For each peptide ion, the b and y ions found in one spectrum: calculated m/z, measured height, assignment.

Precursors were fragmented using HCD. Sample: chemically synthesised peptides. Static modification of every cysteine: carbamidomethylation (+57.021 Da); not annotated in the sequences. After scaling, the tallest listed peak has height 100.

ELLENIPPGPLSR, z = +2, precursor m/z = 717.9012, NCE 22
243.134 5 b2
356.218 3 b3
362.211 3 y7²⁺
472.288 1 y4
485.261 3 b4
596.838 3 y11²⁺
599.304 8 b5
626.362 5 y6
712.388 30 b6
723.415 100 y7
809.440 1 b7
836.499 4 y8
950.542 6 y9
1079.584 5 y10
1192.668 2 y11

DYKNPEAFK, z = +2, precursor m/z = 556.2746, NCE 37
147.113 38 y1
279.098 7 b2
294.181 31 y2
296.160 1 y5²⁺
365.218 38 y3
374.169 2 b6²⁺
407.193 6 b3
417.229 23 y7²⁺
494.261 10 y4
498.761 6 y8²⁺
521.235 20 b4
591.314 100 y5
705.357 59 y6
747.331 2 b6
818.368 5 b7
833.452 27 y7

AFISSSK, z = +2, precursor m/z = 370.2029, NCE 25
147.113 8 y1
219.113 26 b2
234.145 8 y2
261.150 1 y5²⁺
321.177 11 y3
332.197 1 b3
334.684 4 y6²⁺
408.209 47 y4
521.293 100 y5
668.361 13 y6

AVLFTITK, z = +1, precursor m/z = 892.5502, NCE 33
147.113 10 y1
171.113 35 b2
248.160 50 y2
284.197 100 b3
361.245 37 y3
431.265 24 b4
462.292 63 y4
532.313 48 b5
609.361 43 y5
645.397 9 b6
722.445 26 y6
746.445 6 b7
821.513 4 y7

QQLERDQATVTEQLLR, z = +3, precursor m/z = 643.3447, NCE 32
175.119 11 y1
257.124 4 b2
288.203 5 y2
380.222 2 y6²⁺
385.693 3 b6²⁺
401.287 6 y3
529.346 19 y4
637.341 100 y11²⁺
658.388 19 y5
715.392 7 y12²⁺
759.436 61 y6
770.379 4 b6
779.913 12 y13²⁺
836.455 38 y14²⁺
858.504 22 y7
900.484 6 y15²⁺
959.552 14 y8
969.475 2 b8
1030.589 5 y9
1070.522 2 b9
1158.648 2 y10

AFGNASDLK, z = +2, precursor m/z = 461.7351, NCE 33
147.113 28 y1
219.113 20 b2
260.197 38 y2
276.134 3 b3
375.224 9 y3
390.177 1 b4
426.217 3 y8²⁺
462.256 25 y4
533.293 15 y5
647.336 15 y6
704.357 100 y7
851.426 6 y8

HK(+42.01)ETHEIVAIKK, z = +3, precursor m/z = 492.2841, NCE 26
147.113 59 y1
275.208 14 y2
308.172 12 b2
338.164 36 b5²⁺
400.766 5 y7²⁺
402.685 100 b6²⁺
437.214 7 b3
459.227 65 b7²⁺
459.329 12 y4
508.762 50 b8²⁺
519.819 16 y9²⁺
538.262 5 b4
544.280 92 b9²⁺
558.397 32 y5
584.340 6 y10²⁺
600.822 22 b10²⁺
664.870 11 b11²⁺
669.393 31 y11²⁺
671.481 25 y6
675.321 12 b5
800.524 19 y7
804.363 5 b6
1087.553 11 b9
1200.637 11 b10

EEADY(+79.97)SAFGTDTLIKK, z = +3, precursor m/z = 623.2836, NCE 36
147.113 65 y1
259.092 18 b2
275.208 66 y2
330.130 7 b3
388.292 38 y3
409.753 16 y7²⁺
438.263 10 y8²⁺
501.376 20 y4
511.798 9 y9²⁺
590.832 19 y11²⁺
602.424 33 y5
712.347 9 y12²⁺
717.451 39 y6
805.379 26 y14²⁺
818.498 23 y7
875.520 100 y8
1022.588 39 y9
1093.625 8 y10
1180.657 9 y11

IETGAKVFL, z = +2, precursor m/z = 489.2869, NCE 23
132.102 9 y1
243.134 67 b2
279.170 7 y2
344.182 6 b3
368.224 4 y7²⁺
423.740 6 b8²⁺
432.745 1 y8²⁺
472.240 2 b5
506.334 2 y4
577.371 3 y5
600.335 1 b6
634.392 14 y6
699.404 8 b7
735.440 100 y7
846.472 17 b8
864.483 18 y8

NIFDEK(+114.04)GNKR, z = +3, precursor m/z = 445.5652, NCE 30
175.119 9 y1
228.134 6 b2
303.214 2 y2
358.712 6 y5²⁺
417.257 6 y3
423.233 14 y6²⁺
474.278 19 y4
480.746 25 y7²⁺
554.281 100 y8²⁺
610.823 6 y9²⁺
716.416 7 y5
845.459 5 y6
960.486 4 y7

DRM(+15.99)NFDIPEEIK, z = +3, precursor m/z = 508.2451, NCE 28
147.113 2 y1
260.197 5 y2
267.110 1 b4²⁺
272.135 1 b2
308.171 39 y5²⁺
340.645 5 b5²⁺
364.713 2 y6²⁺
389.239 3 y3
398.158 16 b6²⁺
419.171 2 b3
454.700 1 b7²⁺
518.282 6 y4
533.214 19 b4
615.335 100 y5
680.282 6 b5
728.419 10 y6
795.309 61 b6
843.446 12 y7
908.393 10 b7

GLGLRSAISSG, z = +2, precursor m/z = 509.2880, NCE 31
163.071 83 y2
171.113 16 b2
228.134 6 b3
250.103 36 y3
328.198 8 b7²⁺
341.218 1 b4
363.187 3 y4
384.740 2 b8²⁺
428.256 5 b9²⁺
471.772 3 b10²⁺
480.777 3 y10²⁺
497.319 6 b5
584.352 3 b6
655.389 43 b7
677.358 7 y7
768.473 100 b8
790.442 5 y8
847.463 39 y9
855.505 60 b9

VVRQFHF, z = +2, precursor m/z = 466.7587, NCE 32
166.086 23 y1
199.144 6 b2
242.156 2 b4²⁺
303.145 27 y2
355.245 15 b3
384.219 29 b6²⁺
417.224 6 y6²⁺
450.214 2 y3
483.304 25 b4
630.372 100 b5
734.373 17 y5
767.431 17 b6
833.442 12 y6